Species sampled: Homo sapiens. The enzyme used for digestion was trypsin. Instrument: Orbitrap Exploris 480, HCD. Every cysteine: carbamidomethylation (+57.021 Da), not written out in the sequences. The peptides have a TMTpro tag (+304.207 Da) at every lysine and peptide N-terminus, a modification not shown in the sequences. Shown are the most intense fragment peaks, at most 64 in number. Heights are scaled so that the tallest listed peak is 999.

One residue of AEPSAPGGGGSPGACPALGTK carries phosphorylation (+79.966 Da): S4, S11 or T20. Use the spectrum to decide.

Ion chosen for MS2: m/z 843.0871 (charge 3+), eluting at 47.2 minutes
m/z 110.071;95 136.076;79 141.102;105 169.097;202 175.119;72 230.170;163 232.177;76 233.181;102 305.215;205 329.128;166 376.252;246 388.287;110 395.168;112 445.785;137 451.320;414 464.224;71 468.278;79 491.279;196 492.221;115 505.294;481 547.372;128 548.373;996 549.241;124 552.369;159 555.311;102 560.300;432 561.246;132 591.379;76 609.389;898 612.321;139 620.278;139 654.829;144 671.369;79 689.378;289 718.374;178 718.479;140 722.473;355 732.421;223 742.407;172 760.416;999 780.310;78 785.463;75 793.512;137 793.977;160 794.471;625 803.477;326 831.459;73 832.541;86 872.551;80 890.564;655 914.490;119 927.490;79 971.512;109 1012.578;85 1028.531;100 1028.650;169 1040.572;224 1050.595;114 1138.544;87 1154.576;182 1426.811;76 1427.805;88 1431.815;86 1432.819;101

The modification is on S11: AEPSAPGGGGS[Phospho]PGACPALGTK. b4 at 689.378, b5 at 760.416 and b7 at 914.490: consistent with S11, not with S4. It is S11, and not T20, that fits y3 at 609.389, y4 at 722.473 and y6 at 890.564.

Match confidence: confident
Ions assigned:
  451.320 y1
  552.369 y2
  609.389 y3
  722.473 y4
  793.512 y5
  890.564 y6
  445.785 y6^2+
  1050.595 y7
  376.252 b1
  505.294 b2
  689.378 b4
  760.416 b5
  914.490 b7
  971.512 b8
  1028.531 b9
  591.379 y3-18
  872.551 y6-18
  671.369 b4-18
  742.407 b5-18
  1154.576 b11-98
  732.421 a5
  141.102 int(AP-28)
  169.097 int(AP)
  329.128 int(ACP)
  305.215 intact tag